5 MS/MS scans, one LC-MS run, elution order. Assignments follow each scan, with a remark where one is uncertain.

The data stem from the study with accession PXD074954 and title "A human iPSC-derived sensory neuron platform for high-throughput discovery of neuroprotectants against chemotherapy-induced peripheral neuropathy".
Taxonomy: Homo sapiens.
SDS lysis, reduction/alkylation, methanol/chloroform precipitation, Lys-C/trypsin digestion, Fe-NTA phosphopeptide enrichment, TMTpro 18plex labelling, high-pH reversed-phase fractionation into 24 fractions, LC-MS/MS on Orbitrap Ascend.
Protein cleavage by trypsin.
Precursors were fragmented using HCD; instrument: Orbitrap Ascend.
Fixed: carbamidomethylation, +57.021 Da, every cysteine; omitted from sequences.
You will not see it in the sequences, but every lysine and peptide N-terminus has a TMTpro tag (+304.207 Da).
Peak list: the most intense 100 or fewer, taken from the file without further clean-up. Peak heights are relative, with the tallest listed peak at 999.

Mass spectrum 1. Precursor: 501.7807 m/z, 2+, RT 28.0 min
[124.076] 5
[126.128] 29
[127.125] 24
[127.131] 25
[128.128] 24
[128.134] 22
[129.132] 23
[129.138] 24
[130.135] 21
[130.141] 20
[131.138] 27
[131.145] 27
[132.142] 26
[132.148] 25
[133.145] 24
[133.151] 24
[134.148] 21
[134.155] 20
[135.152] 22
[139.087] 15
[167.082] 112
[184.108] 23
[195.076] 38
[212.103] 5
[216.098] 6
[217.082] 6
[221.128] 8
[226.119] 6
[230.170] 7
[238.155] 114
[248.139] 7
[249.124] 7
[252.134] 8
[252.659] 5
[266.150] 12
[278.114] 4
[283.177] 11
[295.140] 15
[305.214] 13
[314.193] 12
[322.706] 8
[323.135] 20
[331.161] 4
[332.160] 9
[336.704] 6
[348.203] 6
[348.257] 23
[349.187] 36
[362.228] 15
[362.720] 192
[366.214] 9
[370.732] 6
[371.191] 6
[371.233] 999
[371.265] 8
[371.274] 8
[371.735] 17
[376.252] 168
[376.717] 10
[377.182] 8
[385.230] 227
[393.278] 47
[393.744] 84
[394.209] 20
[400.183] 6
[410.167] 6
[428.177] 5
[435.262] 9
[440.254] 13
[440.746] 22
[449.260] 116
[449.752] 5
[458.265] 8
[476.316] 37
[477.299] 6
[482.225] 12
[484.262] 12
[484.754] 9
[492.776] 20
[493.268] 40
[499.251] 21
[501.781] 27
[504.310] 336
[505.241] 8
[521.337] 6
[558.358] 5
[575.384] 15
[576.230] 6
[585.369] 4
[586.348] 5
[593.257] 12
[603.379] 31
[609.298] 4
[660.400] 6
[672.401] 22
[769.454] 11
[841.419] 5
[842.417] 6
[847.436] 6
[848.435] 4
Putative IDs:
1. AQVS[Dehydrated]PQS [0.75]
2. AQVSPQS[Dehydrated] [0.05]
The fragments leave the site open.
Measured neutral mass: 1001.547 Da
Peak labels, assuming the first: 331.161 -> y3; 400.183 -> y4; 499.251 -> y5; 376.252 -> b1; 504.310 -> b2; 603.379 -> b3; 672.401 -> b4; 769.454 -> b5; 216.098 -> y2-H2O; 217.082 -> y2-NH3; 482.225 -> y5-NH3; 609.298 -> y6-H2O; 585.369 -> b3-H2O; 586.348 -> b3-NH3; 348.257 -> a1; 476.316 -> a2; 575.384 -> a3; 492.776 -> parent-H2O++; 493.268 -> parent-NH3++; 501.781 -> parent++; 248.139 -> internal VS[Dehydrated]P-H2O; 266.150 -> internal VS[Dehydrated]P; 295.140 -> internal S[Dehydrated]PQ; 394.209 -> internal QVS[Dehydrated]P; 305.214 -> cleaved tag; 126.128 -> reporter; 127.125 -> reporter; 127.131 -> reporter; 128.128 -> reporter; 128.134 -> reporter; 129.132 -> reporter; 129.138 -> reporter; 130.135 -> reporter; 130.141 -> reporter; 131.138 -> reporter; 131.145 -> reporter; 132.142 -> reporter; 132.148 -> reporter; 133.145 -> reporter; 133.151 -> reporter; 134.148 -> reporter; 134.155 -> reporter; 135.152 -> reporter

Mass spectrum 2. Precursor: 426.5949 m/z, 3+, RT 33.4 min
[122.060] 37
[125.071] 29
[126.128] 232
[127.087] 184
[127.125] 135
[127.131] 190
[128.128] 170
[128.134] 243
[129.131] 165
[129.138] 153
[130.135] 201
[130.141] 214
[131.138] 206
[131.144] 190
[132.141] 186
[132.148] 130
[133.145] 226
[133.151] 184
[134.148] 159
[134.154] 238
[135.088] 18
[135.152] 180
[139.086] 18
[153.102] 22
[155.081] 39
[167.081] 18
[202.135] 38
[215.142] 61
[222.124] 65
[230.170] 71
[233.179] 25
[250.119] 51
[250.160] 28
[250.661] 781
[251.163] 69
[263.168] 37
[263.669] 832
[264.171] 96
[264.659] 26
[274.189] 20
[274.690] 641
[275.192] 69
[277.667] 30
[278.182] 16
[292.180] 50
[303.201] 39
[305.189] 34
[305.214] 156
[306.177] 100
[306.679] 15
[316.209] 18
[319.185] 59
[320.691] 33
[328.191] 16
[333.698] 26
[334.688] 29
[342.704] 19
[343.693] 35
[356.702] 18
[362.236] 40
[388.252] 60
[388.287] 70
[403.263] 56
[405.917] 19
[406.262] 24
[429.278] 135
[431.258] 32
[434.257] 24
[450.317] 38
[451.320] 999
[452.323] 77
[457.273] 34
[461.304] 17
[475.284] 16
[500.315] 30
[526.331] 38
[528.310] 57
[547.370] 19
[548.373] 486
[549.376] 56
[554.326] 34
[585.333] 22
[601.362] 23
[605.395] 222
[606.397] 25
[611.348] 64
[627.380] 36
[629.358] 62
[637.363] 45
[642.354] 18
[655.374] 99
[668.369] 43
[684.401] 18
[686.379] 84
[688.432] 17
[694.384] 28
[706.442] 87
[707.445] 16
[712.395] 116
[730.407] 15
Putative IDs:
1. TS[Dehydrated]PTGPK [0.80]
2. T[Dehydrated]SPTGPK [0.10]
The fragments leave the site open.
Measured neutral mass: 1276.763 Da
Peak labels, assuming the first: 451.320 -> y1; 548.373 -> y2; 274.690 -> y2++; 605.395 -> y3; 303.201 -> y3++; 706.442 -> y4; 406.262 -> b1; 475.284 -> b2; 730.407 -> b5; 688.432 -> y4-H2O; 457.273 -> b2-H2O; 554.326 -> b3-H2O; 655.374 -> b4-H2O; 712.395 -> b5-H2O; 127.087 -> internal GP-CO; 139.086 -> internal S[Dehydrated]P-CO; 155.081 -> internal GP; 167.081 -> internal S[Dehydrated]P; 305.214 -> cleaved tag; 126.128 -> reporter; 127.125 -> reporter; 127.131 -> reporter; 128.128 -> reporter; 128.134 -> reporter; 129.131 -> reporter; 129.138 -> reporter; 130.135 -> reporter; 130.141 -> reporter; 131.138 -> reporter; 131.144 -> reporter; 132.141 -> reporter; 132.148 -> reporter; 133.145 -> reporter; 133.151 -> reporter; 134.148 -> reporter; 134.154 -> reporter; 135.152 -> reporter; 275.192 -> y2++ M+1; 452.323 -> y1 M+1; 549.376 -> y2 M+1; 606.397 -> y3 M+1; 707.445 -> y4 M+1

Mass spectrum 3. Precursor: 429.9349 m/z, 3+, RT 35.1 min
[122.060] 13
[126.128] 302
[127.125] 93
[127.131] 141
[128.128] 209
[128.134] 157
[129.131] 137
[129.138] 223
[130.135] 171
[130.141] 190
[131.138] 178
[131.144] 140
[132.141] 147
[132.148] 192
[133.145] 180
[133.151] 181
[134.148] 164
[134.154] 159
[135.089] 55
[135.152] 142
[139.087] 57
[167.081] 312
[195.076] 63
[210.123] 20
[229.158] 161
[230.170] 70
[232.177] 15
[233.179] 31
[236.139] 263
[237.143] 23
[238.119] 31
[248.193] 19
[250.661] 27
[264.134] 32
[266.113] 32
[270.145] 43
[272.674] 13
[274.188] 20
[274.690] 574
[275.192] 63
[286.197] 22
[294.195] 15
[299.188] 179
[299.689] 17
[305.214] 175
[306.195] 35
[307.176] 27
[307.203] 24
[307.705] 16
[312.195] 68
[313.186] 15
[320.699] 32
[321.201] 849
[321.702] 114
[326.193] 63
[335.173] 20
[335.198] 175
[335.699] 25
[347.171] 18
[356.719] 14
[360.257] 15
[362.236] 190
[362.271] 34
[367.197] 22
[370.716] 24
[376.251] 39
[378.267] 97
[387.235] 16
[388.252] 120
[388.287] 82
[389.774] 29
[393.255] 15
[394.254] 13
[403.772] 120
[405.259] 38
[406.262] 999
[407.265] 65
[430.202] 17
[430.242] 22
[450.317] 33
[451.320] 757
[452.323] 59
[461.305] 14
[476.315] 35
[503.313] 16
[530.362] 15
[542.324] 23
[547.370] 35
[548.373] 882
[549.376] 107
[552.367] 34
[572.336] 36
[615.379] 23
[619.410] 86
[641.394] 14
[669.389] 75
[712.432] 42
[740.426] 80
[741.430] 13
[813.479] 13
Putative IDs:
1. TPS[Dehydrated]PAPK [0.85]
PTMs: dehydration on S3
Precursor error: -1.2 ppm
Explained intensity: 68%
Measured neutral mass: 1286.783 Da
Peak labels: 451.320 -> y1; 548.373 -> y2; 274.690 -> y2++; 619.410 -> y3; 406.262 -> b1; 503.313 -> b2; 572.336 -> b3; 669.389 -> b4; 740.426 -> b5; 530.362 -> y2-H2O; 378.267 -> a1; 641.394 -> a4; 712.432 -> a5; 139.087 -> internal PS[Dehydrated]-CO; 167.081 -> internal PS[Dehydrated]; 238.119 -> internal S[Dehydrated]PA; 264.134 -> internal PS[Dehydrated]P; 335.173 -> internal PS[Dehydrated]PA; 305.214 -> cleaved tag; 126.128 -> reporter; 127.125 -> reporter; 127.131 -> reporter; 128.128 -> reporter; 128.134 -> reporter; 129.131 -> reporter; 129.138 -> reporter; 130.135 -> reporter; 130.141 -> reporter; 131.138 -> reporter; 131.144 -> reporter; 132.141 -> reporter; 132.148 -> reporter; 133.145 -> reporter; 133.151 -> reporter; 134.148 -> reporter; 134.154 -> reporter; 135.152 -> reporter; 275.192 -> y2++ M+1; 407.265 -> b1 M+1; 452.323 -> y1 M+1; 549.376 -> y2 M+1; 741.430 -> b5 M+1

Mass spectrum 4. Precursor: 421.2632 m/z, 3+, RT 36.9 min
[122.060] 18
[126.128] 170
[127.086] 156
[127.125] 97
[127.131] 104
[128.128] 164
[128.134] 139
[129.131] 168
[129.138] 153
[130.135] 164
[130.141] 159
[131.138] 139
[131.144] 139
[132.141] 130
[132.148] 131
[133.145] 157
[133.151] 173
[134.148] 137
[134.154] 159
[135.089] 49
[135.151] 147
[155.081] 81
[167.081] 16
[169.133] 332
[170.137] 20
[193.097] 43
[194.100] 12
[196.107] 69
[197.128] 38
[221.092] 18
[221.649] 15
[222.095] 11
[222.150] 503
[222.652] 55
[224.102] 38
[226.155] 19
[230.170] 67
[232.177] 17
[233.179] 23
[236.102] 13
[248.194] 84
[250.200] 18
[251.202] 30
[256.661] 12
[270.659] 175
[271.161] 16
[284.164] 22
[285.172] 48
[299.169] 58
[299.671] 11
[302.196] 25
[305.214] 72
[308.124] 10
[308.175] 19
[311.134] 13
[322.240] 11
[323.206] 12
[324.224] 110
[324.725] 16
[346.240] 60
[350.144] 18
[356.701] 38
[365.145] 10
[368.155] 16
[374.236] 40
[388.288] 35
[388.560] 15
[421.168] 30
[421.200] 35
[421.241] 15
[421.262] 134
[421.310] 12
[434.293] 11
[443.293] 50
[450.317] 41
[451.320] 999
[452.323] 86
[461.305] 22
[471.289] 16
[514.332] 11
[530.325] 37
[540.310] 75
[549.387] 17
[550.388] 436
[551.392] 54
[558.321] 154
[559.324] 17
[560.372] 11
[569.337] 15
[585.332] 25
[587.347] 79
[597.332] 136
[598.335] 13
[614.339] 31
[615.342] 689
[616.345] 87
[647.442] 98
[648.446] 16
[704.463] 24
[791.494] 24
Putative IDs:
1. S[Dehydrated]PSGPVK [0.85]
PTMs: dehydration on S1
Precursor error: -0.7 ppm
Explained intensity: 78%
Measured neutral mass: 1260.768 Da
Peak labels: 451.320 -> y1; 550.388 -> y2; 647.442 -> y3; 324.224 -> y3++; 704.463 -> y4; 791.494 -> y5; 374.236 -> b1; 471.289 -> b2; 558.321 -> b3; 615.342 -> b4; 434.293 -> y1-NH3; 540.310 -> b3-H2O; 597.332 -> b4-H2O; 346.240 -> a1; 443.293 -> a2; 530.325 -> a3; 587.347 -> a4; 421.262 -> parent+++; 127.086 -> internal GP-CO; 155.081 -> internal GP; 169.133 -> internal PV-CO; 197.128 -> internal PV; 305.214 -> cleaved tag; 126.128 -> reporter; 127.125 -> reporter; 127.131 -> reporter; 128.128 -> reporter; 128.134 -> reporter; 129.131 -> reporter; 129.138 -> reporter; 130.135 -> reporter; 130.141 -> reporter; 131.138 -> reporter; 131.144 -> reporter; 132.141 -> reporter; 132.148 -> reporter; 133.145 -> reporter; 133.151 -> reporter; 134.148 -> reporter; 134.154 -> reporter; 135.151 -> reporter; 170.137 -> internal PV-CO M+1; 324.725 -> y3++ M+1; 452.323 -> y1 M+1; 551.392 -> y2 M+1; 559.324 -> b3 M+1; 598.335 -> b4-H2O M+1; 616.345 -> b4 M+1; 648.446 -> y3 M+1

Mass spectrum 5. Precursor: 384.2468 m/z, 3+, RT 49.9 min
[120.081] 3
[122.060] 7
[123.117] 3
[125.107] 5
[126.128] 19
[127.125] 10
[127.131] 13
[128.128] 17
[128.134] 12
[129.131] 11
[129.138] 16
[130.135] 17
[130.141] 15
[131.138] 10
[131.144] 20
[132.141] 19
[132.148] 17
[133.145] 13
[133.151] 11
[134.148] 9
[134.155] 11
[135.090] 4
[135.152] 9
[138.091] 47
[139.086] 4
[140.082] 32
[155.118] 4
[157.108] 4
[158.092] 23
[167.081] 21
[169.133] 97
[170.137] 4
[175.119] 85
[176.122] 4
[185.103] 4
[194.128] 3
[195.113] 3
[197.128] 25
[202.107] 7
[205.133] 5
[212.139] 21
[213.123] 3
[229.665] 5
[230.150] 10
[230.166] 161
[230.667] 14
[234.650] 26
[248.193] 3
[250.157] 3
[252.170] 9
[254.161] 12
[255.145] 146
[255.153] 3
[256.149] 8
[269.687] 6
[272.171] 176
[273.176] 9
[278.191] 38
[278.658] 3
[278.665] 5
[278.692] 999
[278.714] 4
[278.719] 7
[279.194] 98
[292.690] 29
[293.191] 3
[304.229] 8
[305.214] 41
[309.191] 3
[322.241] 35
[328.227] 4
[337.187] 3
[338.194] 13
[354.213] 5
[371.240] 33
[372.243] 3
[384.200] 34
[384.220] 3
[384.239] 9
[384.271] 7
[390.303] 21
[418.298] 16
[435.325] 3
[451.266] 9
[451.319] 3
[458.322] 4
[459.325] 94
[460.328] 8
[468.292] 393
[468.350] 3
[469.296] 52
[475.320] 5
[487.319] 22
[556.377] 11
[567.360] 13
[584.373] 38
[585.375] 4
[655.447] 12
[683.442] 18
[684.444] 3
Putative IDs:
1. LS[Dehydrated]PVPVPR [0.90]
PTMs: dehydration on S2
Precursor error: -0.8 ppm
Explained intensity: 50%
Measured neutral mass: 1149.719 Da
Peak labels: 175.119 -> y1; 272.171 -> y2; 371.240 -> y3; 468.292 -> y4; 234.650 -> y4++; 567.360 -> y5; 418.298 -> b1; 487.319 -> b2; 584.373 -> b3; 683.442 -> b4; 157.108 -> y1-H2O; 158.092 -> y1-NH3; 254.161 -> y2-H2O; 255.145 -> y2-NH3; 354.213 -> y3-NH3; 451.266 -> y4-NH3; 390.303 -> a1; 459.325 -> a2; 556.377 -> a3; 655.447 -> a4; 139.086 -> internal S[Dehydrated]P-CO; 167.081 -> internal S[Dehydrated]P; 169.133 -> internal PV-CO; 197.128 -> internal PV; 305.214 -> cleaved tag; 126.128 -> reporter; 127.125 -> reporter; 127.131 -> reporter; 128.128 -> reporter; 128.134 -> reporter; 129.131 -> reporter; 129.138 -> reporter; 130.135 -> reporter; 130.141 -> reporter; 131.138 -> reporter; 131.144 -> reporter; 132.141 -> reporter; 132.148 -> reporter; 133.145 -> reporter; 133.151 -> reporter; 134.148 -> reporter; 134.155 -> reporter; 135.152 -> reporter; 170.137 -> internal PV-CO M+1; 176.122 -> y1 M+1; 256.149 -> y2-NH3 M+1; 273.176 -> y2 M+1; 372.243 -> y3 M+1; 460.328 -> a2 M+1; 469.296 -> y4 M+1; 585.375 -> b3 M+1; 684.444 -> b4 M+1